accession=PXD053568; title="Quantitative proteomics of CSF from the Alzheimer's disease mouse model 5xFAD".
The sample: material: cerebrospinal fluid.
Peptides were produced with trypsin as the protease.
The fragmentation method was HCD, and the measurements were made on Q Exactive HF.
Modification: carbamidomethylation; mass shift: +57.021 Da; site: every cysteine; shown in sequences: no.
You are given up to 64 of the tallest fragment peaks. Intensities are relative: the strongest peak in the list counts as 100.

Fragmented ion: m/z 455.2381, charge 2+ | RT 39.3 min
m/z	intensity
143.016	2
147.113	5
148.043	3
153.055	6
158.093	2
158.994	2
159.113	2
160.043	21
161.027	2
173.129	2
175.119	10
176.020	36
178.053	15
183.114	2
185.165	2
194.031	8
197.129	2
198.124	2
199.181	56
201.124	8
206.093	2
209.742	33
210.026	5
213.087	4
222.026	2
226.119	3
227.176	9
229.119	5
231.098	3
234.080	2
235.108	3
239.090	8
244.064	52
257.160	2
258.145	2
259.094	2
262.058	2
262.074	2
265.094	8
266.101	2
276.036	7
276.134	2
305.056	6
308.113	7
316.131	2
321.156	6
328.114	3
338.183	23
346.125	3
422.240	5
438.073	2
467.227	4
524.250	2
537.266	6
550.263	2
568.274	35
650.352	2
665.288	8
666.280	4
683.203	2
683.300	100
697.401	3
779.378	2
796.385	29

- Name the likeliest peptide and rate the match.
  LLDTEYR (almost certain)

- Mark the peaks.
  y1-NH3: 158.09
y1: 175.12
a2: 199.18
internal LD-CO: 201.12
internal TE-H2O: 213.09
b2: 227.18
internal LD: 229.12
internal TE: 231.10
y2-NH3: 321.16
internal DTE-H2O: 328.11
y2: 338.18
internal DTE: 346.13
y3: 467.23
y4-H2O: 550.26
y4: 568.27
y5-H2O: 665.29
y5-NH3: 666.28
y5: 683.30
y6: 796.39

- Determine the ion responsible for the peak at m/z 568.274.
  At m/z 568.274: y4, corresponding to the last 4 residues (TEYR), charge 1+.

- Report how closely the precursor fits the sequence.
  By calculation the m/z is 455.2374, which means an error of +1.4 ppm.

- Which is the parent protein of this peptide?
  Immunoglobulin superfamily member 21 (Igsf21, Q7TNR6), residues 231 to 237.

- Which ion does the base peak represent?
  The peak at m/z 683.300 comes from y5, that is, the last 5 residues (DTEYR), charge 1+.